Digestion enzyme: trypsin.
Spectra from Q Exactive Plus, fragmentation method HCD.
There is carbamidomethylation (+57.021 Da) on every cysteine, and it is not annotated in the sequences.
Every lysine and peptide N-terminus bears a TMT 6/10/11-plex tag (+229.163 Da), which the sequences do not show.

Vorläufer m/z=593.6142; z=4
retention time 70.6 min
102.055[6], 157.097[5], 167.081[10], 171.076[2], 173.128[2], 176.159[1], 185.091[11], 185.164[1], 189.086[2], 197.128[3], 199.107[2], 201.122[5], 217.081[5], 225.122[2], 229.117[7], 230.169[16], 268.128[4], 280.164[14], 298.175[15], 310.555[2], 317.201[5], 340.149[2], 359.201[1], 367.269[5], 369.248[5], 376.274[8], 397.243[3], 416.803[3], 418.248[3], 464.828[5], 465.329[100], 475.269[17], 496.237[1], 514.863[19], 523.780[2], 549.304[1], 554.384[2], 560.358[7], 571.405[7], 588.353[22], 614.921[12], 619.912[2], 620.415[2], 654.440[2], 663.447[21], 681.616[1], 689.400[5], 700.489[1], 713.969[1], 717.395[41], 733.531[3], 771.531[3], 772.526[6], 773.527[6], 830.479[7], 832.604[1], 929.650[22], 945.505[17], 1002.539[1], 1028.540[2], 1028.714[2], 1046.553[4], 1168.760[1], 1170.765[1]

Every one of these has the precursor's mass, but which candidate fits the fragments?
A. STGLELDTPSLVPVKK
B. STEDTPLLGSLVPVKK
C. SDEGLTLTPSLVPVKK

Answer: A

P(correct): 99%
Peak labels:
376.274: y1
733.531: y2
367.269: y2 2+
832.604: y3
416.803: y3 2+
929.650: y4
465.329: y4 2+
310.555: y4 3+
1028.714: y5
514.863: y5 2+
571.405: y6 2+
614.921: y7 2+
663.447: y8 2+
713.969: y9 2+
317.201: b1
418.248: b2
475.269: b3
588.353: b4
717.395: b5
830.479: b6
945.505: b7
1046.553: b8
654.440: y8-H2O 2+
1028.540: b8-H2O
560.358: a4
689.400: a5
157.097: internal PS-CO
167.081: internal PS-H2O
173.128: internal SL-CO
185.091: internal PS
189.086: internal DT-CO
197.128: internal VP
199.107: internal TP
201.122: internal SL
217.081: internal DT
229.117: internal LD
280.164: internal PSL-H2O
298.175: internal PSL
397.243: internal PSLV
554.384: internal PVK
102.055: imm E
230.169: intact tag